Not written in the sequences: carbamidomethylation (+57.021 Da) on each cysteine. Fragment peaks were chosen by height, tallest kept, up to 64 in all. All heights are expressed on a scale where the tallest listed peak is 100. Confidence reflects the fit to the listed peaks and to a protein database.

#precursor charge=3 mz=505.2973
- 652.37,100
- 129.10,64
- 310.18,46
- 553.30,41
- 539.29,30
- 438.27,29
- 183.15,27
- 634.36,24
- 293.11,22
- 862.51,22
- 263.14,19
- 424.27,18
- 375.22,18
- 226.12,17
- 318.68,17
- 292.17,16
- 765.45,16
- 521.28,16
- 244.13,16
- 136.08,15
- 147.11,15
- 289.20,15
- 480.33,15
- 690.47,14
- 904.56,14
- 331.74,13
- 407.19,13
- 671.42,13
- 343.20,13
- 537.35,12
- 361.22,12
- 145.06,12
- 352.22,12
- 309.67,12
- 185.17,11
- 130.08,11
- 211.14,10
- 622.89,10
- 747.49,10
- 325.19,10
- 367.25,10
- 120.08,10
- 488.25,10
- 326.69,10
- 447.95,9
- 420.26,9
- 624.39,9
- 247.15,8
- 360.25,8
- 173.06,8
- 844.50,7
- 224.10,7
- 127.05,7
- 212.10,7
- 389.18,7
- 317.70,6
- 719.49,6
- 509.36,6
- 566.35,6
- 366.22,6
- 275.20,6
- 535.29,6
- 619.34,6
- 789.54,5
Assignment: DGPIRLPIVDKYK
Probability correct: 99%
Modified residues: none | Molecular formula: C70H116N18O19 | Monoisotopic mass: 1512.8664 Da | Precursor mass error: +2.4 ppm | Neutral mass: 1512.870 Da
Fragment ions:
- 129.10: y1-H2O
- 310.18: y2
- 553.30: y4
- 539.29: b5
- 438.27: y3
- 183.15: internal PI-CO
- 634.36: b6-H2O
- 862.51: b8
- 424.27: internal GPIR
- 375.22: b7 2+
- 292.17: y2-H2O
- 765.45: y6
- 521.28: b5-H2O
- 244.13: internal DK
- 136.08: Y immonium
- 147.11: y1
- 480.33: internal PIRL
- 690.47: internal PIRLPI
- 407.19: internal DKY
- 671.42: y11 2+
- 343.20: internal VDK
- 145.06: a2
- 130.08: y1-NH3
- 211.14: internal PI
- 622.89: y10 2+
- 367.25: internal PIR
- 326.69: b6 2+
- 447.95: y11 3+
- 420.26: y3-H2O
- 173.06: b2
- 844.50: b8-H2O
- 566.35: y9 2+
- 366.22: b7-H2O 2+
- 535.29: y4-H2O

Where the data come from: Taxonomy: Homo sapiens. Which fragmentation method? HCD.